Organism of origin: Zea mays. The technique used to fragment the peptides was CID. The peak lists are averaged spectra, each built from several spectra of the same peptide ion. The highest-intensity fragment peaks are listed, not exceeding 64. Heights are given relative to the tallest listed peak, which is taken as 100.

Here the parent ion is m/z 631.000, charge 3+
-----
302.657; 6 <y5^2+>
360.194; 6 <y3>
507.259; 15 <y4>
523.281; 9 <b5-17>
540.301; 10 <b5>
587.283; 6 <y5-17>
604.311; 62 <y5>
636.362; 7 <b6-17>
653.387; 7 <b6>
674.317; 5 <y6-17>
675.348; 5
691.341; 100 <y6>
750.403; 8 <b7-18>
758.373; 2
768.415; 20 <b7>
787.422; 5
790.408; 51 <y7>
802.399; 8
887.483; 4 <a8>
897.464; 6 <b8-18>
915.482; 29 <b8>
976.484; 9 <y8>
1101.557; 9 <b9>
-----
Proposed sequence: QGLQLLDFWVSPFGQR, 99%
Molecular formula: C89H131N23O23
Intensity explained: 95%
Bonds covered: 9 of 15
Order taken from the database: Q1-L5, G14-R16